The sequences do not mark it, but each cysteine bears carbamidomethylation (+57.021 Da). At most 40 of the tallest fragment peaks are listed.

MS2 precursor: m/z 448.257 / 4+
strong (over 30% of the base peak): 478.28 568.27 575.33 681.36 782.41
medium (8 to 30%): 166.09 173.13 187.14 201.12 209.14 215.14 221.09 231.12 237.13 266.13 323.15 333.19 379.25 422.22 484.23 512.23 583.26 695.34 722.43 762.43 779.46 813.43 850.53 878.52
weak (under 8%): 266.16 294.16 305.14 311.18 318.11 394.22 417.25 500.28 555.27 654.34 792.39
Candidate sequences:
#1 KHLKSGQVVPGYGHAVL (0.90)
Molecular formula: C82H132N24O21 | Calculated mass: 1788.9999 Da | Bond coverage: 5 of 16 | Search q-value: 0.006 | Taxon: Caenorhabditis elegans | Precursor neutral mass: 1788.999 Da | Order taken from the database: K1-H2, K4-Q7, P10-L17
Matched peaks:
813.43 → y8
266.16 → b2
379.25 → b3
779.46 → b7
878.52 → b8
762.43 → b7-NH3
850.53 → a8

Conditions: The sample originates from Caenorhabditis elegans. Conditions of this sample: strain: syp-4::ha(ie29); gfp::cosa-1(meIs8); genotype: HA-tagged SYP-4, GFP-tagged COSA-1; material: meiotic nuclei from germline; time: young adult (48 hours after L1); medium: peptone-enriched nematode growth medium with E. coli OP50; treatment: bait: anti-HA antibody (SYP-4::HA); extract: anti-HA immunoprecipitation, in-gel digestion. The proteins had been digested by chymotrypsin.